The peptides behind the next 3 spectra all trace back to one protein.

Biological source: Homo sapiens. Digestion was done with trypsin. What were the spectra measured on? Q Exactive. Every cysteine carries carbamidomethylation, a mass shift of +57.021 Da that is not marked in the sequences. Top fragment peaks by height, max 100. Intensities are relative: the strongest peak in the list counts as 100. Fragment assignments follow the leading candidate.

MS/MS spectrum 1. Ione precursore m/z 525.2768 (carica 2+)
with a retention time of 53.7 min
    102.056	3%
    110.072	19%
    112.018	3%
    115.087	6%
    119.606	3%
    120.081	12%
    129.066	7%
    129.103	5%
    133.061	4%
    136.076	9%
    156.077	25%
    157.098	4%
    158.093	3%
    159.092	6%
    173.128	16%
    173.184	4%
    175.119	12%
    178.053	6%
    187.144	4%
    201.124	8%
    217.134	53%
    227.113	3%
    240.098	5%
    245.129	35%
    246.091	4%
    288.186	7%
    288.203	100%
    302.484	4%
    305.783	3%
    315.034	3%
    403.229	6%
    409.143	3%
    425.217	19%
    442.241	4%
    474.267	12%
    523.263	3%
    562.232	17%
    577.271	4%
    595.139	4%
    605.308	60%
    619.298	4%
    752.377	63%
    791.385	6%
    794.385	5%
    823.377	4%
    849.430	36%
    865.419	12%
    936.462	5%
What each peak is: 175.119 [y1 +R]; 288.203 [y2 +I]; 403.229 [y3 +D]; 474.267 [y4 +A]; 605.308 [y5 +M]; 752.377 [y6 +F]; 849.430 [y7 +P]; 425.217 [y7²⁺]; 936.462 [y8 +S]; 201.124 [b2 +LS]; 158.093 [y1-NH3]; 173.128 [a2]; 217.134 [internal-PF-CO]; 245.129 [internal-PF]; 562.232 [internal-PFMAD]; 120.081 [F immonium]
Peptide matches:
1) LSPFMADIR | near certain

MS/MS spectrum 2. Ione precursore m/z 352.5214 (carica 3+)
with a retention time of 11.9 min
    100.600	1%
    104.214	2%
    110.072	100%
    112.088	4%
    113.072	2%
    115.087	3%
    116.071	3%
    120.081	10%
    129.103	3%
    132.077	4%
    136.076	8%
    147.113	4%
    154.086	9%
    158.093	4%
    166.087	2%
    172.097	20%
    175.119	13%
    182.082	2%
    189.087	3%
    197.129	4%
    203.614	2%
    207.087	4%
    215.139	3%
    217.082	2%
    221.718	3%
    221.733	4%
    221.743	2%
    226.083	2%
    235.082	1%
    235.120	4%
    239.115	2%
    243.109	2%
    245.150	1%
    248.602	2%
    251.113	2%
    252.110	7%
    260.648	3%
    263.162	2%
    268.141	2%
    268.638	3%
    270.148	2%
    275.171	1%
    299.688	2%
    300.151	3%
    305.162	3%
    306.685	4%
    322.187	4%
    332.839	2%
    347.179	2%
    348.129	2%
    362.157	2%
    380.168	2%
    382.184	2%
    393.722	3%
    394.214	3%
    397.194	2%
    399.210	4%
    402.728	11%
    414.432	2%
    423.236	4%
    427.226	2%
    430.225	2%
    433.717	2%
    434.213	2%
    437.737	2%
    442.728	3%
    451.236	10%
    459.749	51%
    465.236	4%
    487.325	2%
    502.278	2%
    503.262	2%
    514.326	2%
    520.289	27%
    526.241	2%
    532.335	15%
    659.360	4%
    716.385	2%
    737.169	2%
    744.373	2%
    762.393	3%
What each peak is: 175.119 [y1 +R]; 322.187 [y2 +F]; 423.236 [y3 +T]; 520.289 [y4 +P]; 260.648 [y4²⁺]; 402.728 [y6²⁺ +QR]; 459.749 [y7²⁺ +N]; 252.110 [b2 +HN]; 380.168 [b3 +Q]; 268.638 [b4²⁺ +R]; 158.093 [y1-NH3]; 305.162 [y2-NH3]; 502.278 [y4-H2O]; 503.262 [y4-NH3]; 659.360 [y5-NH3]; 393.722 [y6-H2O²⁺]; 394.214 [y6-NH3²⁺]; 451.236 [y7-NH3²⁺]; 235.082 [b2-NH3]; 362.157 [b3-H2O]; 243.109 [internal-NQ]; 399.210 [internal-NQR]; 110.072 [H immonium]; 112.088 [R-NH3 immonium]; 120.081 [F immonium]
Peptide matches:
1) HNQRPTFR | near certain

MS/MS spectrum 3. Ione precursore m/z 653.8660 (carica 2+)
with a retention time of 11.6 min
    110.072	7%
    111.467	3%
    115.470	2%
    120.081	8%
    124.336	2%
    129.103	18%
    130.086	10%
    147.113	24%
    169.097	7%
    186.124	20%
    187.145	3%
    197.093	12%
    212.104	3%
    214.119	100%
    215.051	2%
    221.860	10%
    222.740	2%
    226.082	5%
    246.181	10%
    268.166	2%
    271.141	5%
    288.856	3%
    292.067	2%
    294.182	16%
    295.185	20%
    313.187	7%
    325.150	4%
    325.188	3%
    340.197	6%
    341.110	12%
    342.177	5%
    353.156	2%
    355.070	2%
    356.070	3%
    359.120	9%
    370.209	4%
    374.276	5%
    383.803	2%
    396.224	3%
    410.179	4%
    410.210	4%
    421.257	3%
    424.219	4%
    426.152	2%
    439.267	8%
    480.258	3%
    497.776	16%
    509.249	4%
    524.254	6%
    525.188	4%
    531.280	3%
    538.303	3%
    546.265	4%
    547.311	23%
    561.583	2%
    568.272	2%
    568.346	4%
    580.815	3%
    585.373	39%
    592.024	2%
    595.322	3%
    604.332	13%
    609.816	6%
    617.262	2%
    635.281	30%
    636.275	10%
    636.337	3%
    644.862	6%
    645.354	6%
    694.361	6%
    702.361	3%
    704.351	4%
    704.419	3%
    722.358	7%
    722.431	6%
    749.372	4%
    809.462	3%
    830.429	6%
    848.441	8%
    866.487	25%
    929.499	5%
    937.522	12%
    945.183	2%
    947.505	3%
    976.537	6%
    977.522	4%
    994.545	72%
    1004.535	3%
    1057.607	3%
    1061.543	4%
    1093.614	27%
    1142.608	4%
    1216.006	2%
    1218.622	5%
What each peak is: 147.113 [y1 +K]; 246.181 [y2 +V]; 374.276 [y3 +K]; 585.373 [y5 +PN]; 722.431 [y6 +H]; 809.462 [y7 +S]; 866.487 [y8 +G]; 937.522 [y9 +A]; 994.545 [y10 +G]; 497.776 [y10²⁺]; 1093.614 [y11 +V]; 547.311 [y11²⁺]; 604.332 [y12²⁺ +N]; 214.119 [b2 +VN]; 313.187 [b3 +V]; 370.209 [b4 +G]; 722.358 [b8]; 410.210 [b9²⁺ +P]; 1061.543 [b11 +NK]; 531.280 [b11²⁺]; 580.815 [b12²⁺ +V]; 129.103 [y1-H2O]; 130.086 [y1-NH3]; 568.346 [y5-NH3]; 976.537 [y10-H2O]; 977.522 [y10-NH3]; 538.303 [y11-H2O²⁺]; 595.322 [y12-H2O²⁺]; 197.093 [b2-NH3]; 424.219 [b5-NH3]; 480.258 [b6-H2O]; 568.272 [b7-NH3]; 704.351 [b8-H2O]; 1142.608 [b12-H2O]; 186.124 [a2]; 694.361 [a8]; 644.862 [precursor-H2O²⁺]; 645.354 [precursor-NH3²⁺]; 212.104 [internal-PN]; 271.141 [internal-NVG]; 340.197 [internal-PNK]; 342.177 [internal-NVGA]; 353.156 [internal-AGSH]; 439.267 [internal-PNKV]; 110.072 [H immonium]
Peptide matches:
1) VNVGAGSHPNKVK | near certain

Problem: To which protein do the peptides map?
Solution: Filamin-A (FLNA, P21333).